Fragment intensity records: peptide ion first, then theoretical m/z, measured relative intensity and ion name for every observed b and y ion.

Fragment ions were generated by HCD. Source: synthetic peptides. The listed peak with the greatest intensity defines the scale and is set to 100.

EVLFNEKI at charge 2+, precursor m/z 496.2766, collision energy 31
132.102, 10 y1
229.118, 35 b2
260.197, 46 y2
325.679, 5 y5^2
342.202, 4 b3
382.221, 10 y6^2
389.239, 20 y3
503.282, 73 y4
650.351, 100 y5
763.435, 69 y6
862.503, 2 y7

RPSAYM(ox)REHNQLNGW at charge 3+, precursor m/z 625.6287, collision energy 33
205.097, 91 y1
254.161, 4 b2
262.119, 100 y2
376.162, 15 y3
412.230, 4 b4
439.719, 7 b7^2
489.246, 1 y4
504.240, 15 b8^2
572.769, 54 b9^2
575.294, 6 b5
577.279, 6 y9^2
629.791, 62 b10^2
693.820, 81 b11^2
750.362, 37 b12^2
807.384, 44 b13^2
835.894, 35 b14^2

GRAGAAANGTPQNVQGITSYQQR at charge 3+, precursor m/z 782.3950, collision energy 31
175.119, 5 y1
303.178, 4 y2
363.686, 2 b9^2
413.226, 5 b5
414.210, 5 b10^2
431.236, 8 y3
484.263, 5 b6
526.765, 2 b12^2
555.300, 8 b7
583.787, 7 b13^2
594.299, 13 y4
633.321, 15 b14^2
669.343, 12 b8
681.331, 21 y5
725.861, 8 b16^2
726.364, 10 b9
759.887, 18 y13^2
782.379, 100 y6
810.410, 8 y14^2
827.412, 73 b10
895.463, 13 y7
952.485, 70 y8
1052.523, 9 b12
1080.543, 69 y9
1166.566, 8 b13
1179.612, 12 y10
1265.635, 8 b14
1293.655, 16 y11
1393.693, 2 b15
1421.713, 3 y12
1518.766, 7 y13

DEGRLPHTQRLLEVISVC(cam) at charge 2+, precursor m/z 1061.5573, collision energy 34
179.048, 65 y1
245.077, 9 b2
278.117, 17 y2
302.098, 3 b3
365.149, 9 y3
458.199, 48 b4
478.233, 7 y4
517.754, 1 b9^2
571.283, 20 b5
577.301, 3 y5
595.805, 12 b10^2
652.347, 5 b11^2
708.889, 4 b12^2
773.410, 44 b13^2
805.395, 11 b7
822.944, 12 b14^2
879.487, 15 b15^2
923.003, 23 b16^2
932.512, 4 y8
939.523, 64 y16^2
972.537, 20 b17^2
1004.044, 100 y17^2
1034.501, 3 b9
1088.613, 3 y9
1317.719, 3 y11
1551.831, 3 y13

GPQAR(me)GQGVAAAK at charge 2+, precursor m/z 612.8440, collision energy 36
147.113, 70 y1
218.150, 100 y2
289.187, 57 y3
360.224, 32 y4
383.701, 7 b8^2
433.236, 21 b9^2
468.754, 34 b10^2
504.273, 8 b11^2
524.294, 7 b5
539.791, 8 b12^2
709.374, 20 b7
766.395, 24 b8
865.464, 48 b9
936.501, 68 b10
1007.538, 83 b11
1078.575, 51 b12